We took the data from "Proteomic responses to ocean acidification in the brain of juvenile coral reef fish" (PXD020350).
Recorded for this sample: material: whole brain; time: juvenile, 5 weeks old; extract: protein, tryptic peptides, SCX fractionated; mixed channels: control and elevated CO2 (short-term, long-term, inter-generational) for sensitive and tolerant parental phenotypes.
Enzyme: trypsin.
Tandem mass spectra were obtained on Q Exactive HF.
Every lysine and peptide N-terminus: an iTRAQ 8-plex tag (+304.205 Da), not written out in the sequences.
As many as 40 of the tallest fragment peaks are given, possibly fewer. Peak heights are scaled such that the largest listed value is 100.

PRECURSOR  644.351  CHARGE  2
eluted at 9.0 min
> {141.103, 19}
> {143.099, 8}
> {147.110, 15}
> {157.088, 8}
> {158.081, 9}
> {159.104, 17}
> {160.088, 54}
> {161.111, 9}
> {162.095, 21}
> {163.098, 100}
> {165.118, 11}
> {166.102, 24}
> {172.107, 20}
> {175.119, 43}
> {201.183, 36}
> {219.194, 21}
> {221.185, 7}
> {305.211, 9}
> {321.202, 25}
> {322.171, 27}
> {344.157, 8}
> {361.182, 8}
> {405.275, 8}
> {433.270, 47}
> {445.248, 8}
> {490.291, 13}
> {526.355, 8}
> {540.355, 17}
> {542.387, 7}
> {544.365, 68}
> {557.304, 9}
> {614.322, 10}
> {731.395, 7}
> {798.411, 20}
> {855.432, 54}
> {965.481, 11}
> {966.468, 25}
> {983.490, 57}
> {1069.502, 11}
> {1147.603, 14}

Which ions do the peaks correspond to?
175.119: y1
361.182: y3
557.304: y5
614.322: y6
798.411: y8
855.432: y9
433.270: b1
490.291: b2
731.395: b5
344.157: y3-NH3
405.275: a1
305.211: whole tag

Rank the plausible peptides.
QGPSGPVGER
Confidence: confident

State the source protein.
Collagen, type I, alpha 1b (A0A3Q1ERK6), residues 879 to 888.

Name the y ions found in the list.
y1, y3, y5, y6, y8 and y9.